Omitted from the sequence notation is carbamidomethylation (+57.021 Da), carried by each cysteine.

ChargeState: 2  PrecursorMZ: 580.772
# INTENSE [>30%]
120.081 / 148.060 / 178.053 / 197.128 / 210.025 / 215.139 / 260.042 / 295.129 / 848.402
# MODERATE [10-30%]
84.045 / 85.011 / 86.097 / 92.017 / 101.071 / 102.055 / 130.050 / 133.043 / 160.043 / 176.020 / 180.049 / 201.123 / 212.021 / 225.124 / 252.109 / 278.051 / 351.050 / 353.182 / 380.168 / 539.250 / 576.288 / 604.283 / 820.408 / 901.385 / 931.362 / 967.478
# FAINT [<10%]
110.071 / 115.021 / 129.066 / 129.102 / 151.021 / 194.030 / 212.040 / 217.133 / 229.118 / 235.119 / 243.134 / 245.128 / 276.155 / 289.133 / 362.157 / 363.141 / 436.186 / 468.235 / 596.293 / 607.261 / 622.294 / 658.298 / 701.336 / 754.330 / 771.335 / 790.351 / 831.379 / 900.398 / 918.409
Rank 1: EIQNHPFFE, 99%
Modifications: none
Calculated monoisotopic mass: 1159.5298 Da
Share of listed intensity explained: 51%
Cleavages seen: 5 of 8
Protein: Serine/threonine-protein kinase Sgk3 (SGK3, Q96BR1)
Organism: Homo sapiens
Observed mass: 1159.529 Da
Peptide ends: one end was not made by the enzyme
Ion assignments: 84.045 -> Imm-E-18 | 86.097 -> Imm-L/I | 101.071 -> Imm-Q | 102.055 -> a1 | 110.071 -> Imm-H | 120.081 -> Imm-F | 130.050 -> y1-18 | 148.060 -> y1 | 215.139 -> a2 | 217.133 -> int(PF-28) | 225.124 -> b2-18 | 235.119 -> int(HP) | 243.134 -> b2 | 245.128 -> int(PF) | 252.109 -> int(NH) | 295.129 -> y2 | 353.182 -> b3-18 | 380.168 -> int(QNH) | 539.250 -> y4 | 604.283 -> b5-18 | 622.294 -> b5 | 658.298 -> y5-18 | 701.336 -> b6-18 | 790.351 -> y6 | 848.402 -> b7-18 | 900.398 -> y7-18 | 901.385 -> y7-17 | 918.409 -> y7

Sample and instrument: The specimen is from Homo sapiens. Recorded for this sample: strain: Sf9 insect cells (expression host); material: purified recombinant Sgk3 protein; extract: GluC digest. Peptides were produced with Glu-C as the protease. The peptides were measured on Q Exactive. The peak lists were processed by MaxQuant, which moves fragments of known charge to their 1+ m/z.